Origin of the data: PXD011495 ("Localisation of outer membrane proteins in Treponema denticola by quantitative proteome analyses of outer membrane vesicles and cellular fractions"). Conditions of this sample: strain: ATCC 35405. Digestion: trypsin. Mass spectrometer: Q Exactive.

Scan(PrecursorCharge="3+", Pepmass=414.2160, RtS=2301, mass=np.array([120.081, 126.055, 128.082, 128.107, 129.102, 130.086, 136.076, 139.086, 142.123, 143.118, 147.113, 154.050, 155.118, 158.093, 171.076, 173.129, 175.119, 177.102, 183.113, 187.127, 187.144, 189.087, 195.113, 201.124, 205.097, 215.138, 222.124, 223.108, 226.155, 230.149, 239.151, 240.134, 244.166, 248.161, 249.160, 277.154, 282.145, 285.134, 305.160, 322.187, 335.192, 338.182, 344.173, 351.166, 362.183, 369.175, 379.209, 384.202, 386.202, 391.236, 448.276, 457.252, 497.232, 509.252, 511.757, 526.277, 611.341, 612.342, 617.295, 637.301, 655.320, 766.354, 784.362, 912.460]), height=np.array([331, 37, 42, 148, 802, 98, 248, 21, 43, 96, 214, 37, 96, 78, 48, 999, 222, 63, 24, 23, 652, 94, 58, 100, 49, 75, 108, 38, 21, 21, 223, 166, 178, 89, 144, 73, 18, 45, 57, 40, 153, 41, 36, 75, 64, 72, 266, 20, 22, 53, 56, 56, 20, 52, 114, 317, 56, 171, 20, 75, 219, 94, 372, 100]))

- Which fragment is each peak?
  {"imm(F)": 120.081, "y1-NH3": 158.093, "a2": 173.129, "y1": 175.119, "internal FG-CO": 177.102, "b2-H2O": 183.113, "b2": 201.124, "internal FG": 205.097, "y2-NH3": 305.160, "y2": 322.187, "y3-NH3": 362.183, "y3": 379.209, "internal QKE": 386.202, "y4-NH3": 509.252, "y8-H2O++": 511.757, "y4": 526.277, "y5": 655.320, "y6-H2O": 766.354, "y6": 784.362, "y7": 912.460}

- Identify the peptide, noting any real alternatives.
  TVQKEEFGFR
Match probability: 99%
Other possibilities: -

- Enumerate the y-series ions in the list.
  y1, y2, y3, y4, y5, y6 and y7.

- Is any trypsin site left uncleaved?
  Number missed: 1, directly after K4.